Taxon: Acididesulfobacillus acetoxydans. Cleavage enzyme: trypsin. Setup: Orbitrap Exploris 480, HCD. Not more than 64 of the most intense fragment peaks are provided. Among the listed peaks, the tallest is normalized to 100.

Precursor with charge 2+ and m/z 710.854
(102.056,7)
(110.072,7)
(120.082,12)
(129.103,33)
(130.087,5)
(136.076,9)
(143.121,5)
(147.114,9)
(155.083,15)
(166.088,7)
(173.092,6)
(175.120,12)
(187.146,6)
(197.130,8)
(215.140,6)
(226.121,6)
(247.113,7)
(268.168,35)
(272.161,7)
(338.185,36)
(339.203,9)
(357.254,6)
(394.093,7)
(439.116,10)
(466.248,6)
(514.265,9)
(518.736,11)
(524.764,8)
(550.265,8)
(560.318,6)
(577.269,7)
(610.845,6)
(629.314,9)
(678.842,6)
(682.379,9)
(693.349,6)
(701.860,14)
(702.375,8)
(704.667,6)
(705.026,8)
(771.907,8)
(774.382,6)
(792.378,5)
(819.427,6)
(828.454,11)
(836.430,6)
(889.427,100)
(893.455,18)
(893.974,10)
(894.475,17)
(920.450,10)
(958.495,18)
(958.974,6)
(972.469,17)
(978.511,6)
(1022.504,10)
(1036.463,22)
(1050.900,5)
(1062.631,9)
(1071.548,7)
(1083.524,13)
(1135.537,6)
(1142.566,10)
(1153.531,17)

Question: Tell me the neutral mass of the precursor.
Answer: The neutral mass is 1419.693 Da, from (m/z − 1.00728) × 2.

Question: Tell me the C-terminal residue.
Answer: R, that is, arginine.

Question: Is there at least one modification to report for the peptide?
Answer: Reportable modification: yes; oxidation on M5.

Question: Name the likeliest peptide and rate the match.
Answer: ITAVM(ox)PYYGYAR (99%)

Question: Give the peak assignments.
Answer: 136.076 (Imm-Y) | 175.120 (y1) | 187.146 (a2) | 197.130 (b2-18) | 215.140 (b2) | 268.168 (b3-18) | 272.161 (int. TAV) | 466.248 (y4) | 514.265 (b5-18) | 518.736 (y8(2+)) | 629.314 (y5) | 701.860 (prec-18(2+)) | 774.382 (b7-18) | 792.378 (y6) | 889.427 (y7) | 972.469 (y8-64) | 1036.463 (y8) | 1135.537 (y9) | 1142.566 (y10-64)

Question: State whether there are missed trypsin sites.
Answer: No site was missed.